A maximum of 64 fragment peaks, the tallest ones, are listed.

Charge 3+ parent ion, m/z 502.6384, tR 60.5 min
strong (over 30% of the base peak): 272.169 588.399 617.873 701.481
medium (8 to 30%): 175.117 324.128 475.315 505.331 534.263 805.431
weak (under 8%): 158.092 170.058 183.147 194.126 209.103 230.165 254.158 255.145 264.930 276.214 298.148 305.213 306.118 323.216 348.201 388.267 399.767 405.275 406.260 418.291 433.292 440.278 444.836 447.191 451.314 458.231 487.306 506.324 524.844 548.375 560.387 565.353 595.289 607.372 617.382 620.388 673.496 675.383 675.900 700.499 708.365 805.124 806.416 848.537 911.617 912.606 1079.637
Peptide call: [TMTpro]-LGLIPIHADPR - 99%
Calculated monoisotopic mass: 1504.9050 Da
Observed mass: 1504.893 Da
Fragment ions:
- y1-NH3, 158.092
- y1, 175.117
- internal-HA, 209.103
- y2-H2O, 254.158
- y2-NH3, 255.145
- y2, 272.169
- y5 2+, 298.148
- tag ion, 305.213
- internal-HAD, 324.128
- internal-PIH, 348.201
- b1, 418.291
- y4, 458.231
- b2, 475.315
- b7 2+, 524.844
- internal-PIHAD, 534.263
- b3, 588.399
- y5, 595.289
- b9 2+, 617.873
- b4, 701.481
- y6, 708.365
- y7, 805.431
- b6, 911.617

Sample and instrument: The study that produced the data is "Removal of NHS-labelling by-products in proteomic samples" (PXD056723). Species in the dataset: Homo sapiens and Bos taurus. Recorded for this sample: strain: Expi293; material: cell line tryptic peptides; treatment: Tris quench. Enzymatic digestion was performed using trypsin. Fragment spectra were generated by HCD and measured on Orbitrap Ascend.